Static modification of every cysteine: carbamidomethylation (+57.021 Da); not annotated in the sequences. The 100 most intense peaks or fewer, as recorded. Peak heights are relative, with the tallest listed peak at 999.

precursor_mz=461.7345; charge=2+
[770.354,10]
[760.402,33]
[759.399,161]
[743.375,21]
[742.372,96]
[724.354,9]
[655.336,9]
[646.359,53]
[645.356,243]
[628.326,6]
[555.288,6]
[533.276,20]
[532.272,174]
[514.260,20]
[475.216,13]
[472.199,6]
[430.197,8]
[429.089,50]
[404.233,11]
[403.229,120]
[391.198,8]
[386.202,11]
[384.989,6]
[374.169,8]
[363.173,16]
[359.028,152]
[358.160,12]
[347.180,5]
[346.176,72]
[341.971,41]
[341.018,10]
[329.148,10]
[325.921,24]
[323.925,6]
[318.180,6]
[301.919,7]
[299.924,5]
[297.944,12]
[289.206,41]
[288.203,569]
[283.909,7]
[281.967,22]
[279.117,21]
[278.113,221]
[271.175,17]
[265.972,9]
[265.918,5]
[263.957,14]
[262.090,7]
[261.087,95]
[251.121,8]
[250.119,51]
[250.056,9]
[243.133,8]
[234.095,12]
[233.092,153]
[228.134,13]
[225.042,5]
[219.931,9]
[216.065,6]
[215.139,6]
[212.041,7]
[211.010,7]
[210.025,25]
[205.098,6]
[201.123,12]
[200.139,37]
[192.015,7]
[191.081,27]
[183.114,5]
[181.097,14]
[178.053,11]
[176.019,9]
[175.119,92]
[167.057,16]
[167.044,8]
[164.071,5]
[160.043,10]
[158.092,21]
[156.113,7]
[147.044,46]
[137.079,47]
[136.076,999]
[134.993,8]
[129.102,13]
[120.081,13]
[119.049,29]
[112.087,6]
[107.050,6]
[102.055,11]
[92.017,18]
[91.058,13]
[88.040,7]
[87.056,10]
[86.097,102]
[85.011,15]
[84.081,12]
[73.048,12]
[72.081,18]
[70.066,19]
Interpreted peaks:
175.119 y1
288.203 y2
403.229 y3
532.272 y4
645.356 y5
759.399 y6
278.113 b2
391.198 b3
158.092 y1-NH3
271.175 y2-NH3
386.202 y3-NH3
514.260 y4-H2O
628.326 y5-NH3
742.372 y6-NH3
261.087 b2-NH3
374.169 b3-NH3
250.119 a2
200.139 internal NI-CO
215.139 internal IE-CO
228.134 internal NI
243.133 internal IE
358.160 internal IED
86.097 imm(L/I)
87.056 imm(N)
88.040 imm(D)
102.055 imm(E)
112.087 imm(R-NH3)
136.076 imm(Y)
137.079 imm(Y) isotope
251.121 a2 isotope
262.090 b2-NH3 isotope
279.117 b2 isotope
289.206 y2 isotope
404.233 y3 isotope
533.276 y4 isotope
646.359 y5 isotope
743.375 y6-NH3 isotope
760.402 y6 isotope
Sequence: YNIEDIR [0.99]
Molecular formula: C40H63N11O14
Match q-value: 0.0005
Neutral mass: 921.454 Da

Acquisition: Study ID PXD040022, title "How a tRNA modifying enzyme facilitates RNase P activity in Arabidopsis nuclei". The sample derives from Nicotiana benthamiana. Sample details: material: leaves; extract: immunoprecipitation. Proteolysis: trypsin. The experiment used Q Exactive as its mass spectrometer.